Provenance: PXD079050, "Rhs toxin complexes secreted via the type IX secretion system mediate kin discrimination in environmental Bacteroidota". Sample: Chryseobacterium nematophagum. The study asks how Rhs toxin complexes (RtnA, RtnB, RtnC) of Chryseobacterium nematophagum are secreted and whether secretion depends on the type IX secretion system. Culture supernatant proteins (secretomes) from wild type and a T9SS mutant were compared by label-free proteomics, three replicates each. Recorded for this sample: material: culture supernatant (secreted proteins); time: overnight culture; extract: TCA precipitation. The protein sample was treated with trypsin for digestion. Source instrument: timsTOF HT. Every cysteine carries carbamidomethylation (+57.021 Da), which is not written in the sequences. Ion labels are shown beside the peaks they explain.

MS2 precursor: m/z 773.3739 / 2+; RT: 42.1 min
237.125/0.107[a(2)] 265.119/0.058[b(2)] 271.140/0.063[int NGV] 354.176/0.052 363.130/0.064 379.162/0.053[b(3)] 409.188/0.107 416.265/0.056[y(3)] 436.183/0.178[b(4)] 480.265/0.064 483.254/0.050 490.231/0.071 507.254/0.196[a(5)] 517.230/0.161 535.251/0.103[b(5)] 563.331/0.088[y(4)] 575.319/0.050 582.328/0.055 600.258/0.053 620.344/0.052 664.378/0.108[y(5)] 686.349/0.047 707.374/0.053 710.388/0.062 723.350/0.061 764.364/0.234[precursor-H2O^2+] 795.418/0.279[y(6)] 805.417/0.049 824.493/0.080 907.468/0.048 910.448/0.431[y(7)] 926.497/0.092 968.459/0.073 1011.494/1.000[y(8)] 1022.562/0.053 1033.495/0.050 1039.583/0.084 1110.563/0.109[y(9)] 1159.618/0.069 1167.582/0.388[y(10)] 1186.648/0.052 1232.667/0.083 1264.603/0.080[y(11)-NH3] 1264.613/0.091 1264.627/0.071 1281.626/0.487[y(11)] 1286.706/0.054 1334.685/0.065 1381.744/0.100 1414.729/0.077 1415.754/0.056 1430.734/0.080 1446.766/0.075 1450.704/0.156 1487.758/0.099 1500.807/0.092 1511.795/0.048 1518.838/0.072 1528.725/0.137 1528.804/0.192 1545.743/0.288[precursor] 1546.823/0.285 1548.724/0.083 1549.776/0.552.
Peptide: TYNGVTDMTFLQR (very high)
Chemical formula: C67H104N18O22S
Precursor mass error: +2.5 ppm
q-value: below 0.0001
Neutral mass: 1544.733 Da